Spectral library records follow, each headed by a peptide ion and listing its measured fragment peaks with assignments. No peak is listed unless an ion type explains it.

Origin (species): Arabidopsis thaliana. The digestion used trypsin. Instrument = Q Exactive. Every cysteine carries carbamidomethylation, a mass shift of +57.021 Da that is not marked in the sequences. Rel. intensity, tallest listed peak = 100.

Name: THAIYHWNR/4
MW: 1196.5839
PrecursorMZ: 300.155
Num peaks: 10
136.08 16 imm Y
175.12 100 y1
221.10 14 b2-H2O
239.12 15 b2
289.16 9 y2
292.14 10 b3-H2O
306.65 34 y4^2
310.15 11 b3
475.24 51 y3
612.30 9 y4
Reliability: very high, 99%

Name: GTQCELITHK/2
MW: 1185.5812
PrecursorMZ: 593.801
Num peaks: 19
129.10 100 y1-H2O
130.09 41 y1-NH3
131.08 21 a2
141.07 45 b2-H2O
147.11 61 y1
159.08 26 b2
266.16 21 y2-H2O
269.13 37 b3-H2O
284.17 36 y2
385.22 68 y3
403.17 16 internal CEL
498.31 32 y4
505.76 25 y8-H2O^2
506.26 29 y8-NH3^2
611.39 26 y5
740.44 30 y6
900.47 67 y7
1010.52 19 y8-H2O
1011.51 27 y8-NH3
Reliability: very high, 99%

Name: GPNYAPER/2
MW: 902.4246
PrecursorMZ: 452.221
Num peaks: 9
127.09 16 a2
136.08 100 imm Y
155.08 11 b2
158.09 17 y1-NH3
175.12 72 y1
401.22 21 y3
472.25 20 y4
635.32 17 y5
749.36 18 y6
Reliability: very high, 98%

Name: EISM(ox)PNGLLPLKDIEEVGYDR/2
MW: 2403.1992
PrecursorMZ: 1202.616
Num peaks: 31
175.12 17 y1
212.10 2 internal PN
215.14 4 a2
243.14 2 b2
269.13 4 internal PNG
312.16 9 b3-H2O
330.17 3 b3
382.21 10 internal PNGL
459.19 3 b4-H2O
477.21 2 b4
495.30 4 internal PNGLL
510.23 17 y4
609.30 12 y5
717.37 3 y12^2
727.31 8 b7-H2O
738.35 11 y6
773.90 2 y13^2
794.41 3 b8-CH4SO
840.40 3 b8-H2O
867.39 4 y7
907.49 3 b9-CH4SO
964.52 28 y17^2
980.47 16 y8
1081.54 7 y19^2
1095.49 17 y9
1193.62 13 precursor-H2O^2
1223.59 8 y10
1433.74 100 y12
1546.82 26 y13
1659.88 4 y14
1716.91 7 y15
Reliability: very high, 99%

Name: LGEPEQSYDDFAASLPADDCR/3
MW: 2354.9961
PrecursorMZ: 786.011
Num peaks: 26
120.08 34 imm F
136.08 4 imm Y
171.11 4 b2
173.13 11 internal SL-CO
175.12 8 y1
201.12 5 internal SL
227.10 3 internal EP
300.16 5 b3
335.15 31 y2
355.16 6 internal PEQ
367.15 17 y6^2
450.18 10 y3
526.25 2 b5
565.21 3 y4
636.24 9 y5
654.31 8 b6
733.30 100 y6
846.38 7 y7
904.42 2 b8
933.41 11 y8
1004.45 5 y9
1019.42 2 b9
1075.49 2 y10
1134.46 24 b10
1281.52 7 b11
1352.57 2 b12
Reliability: very high, 99%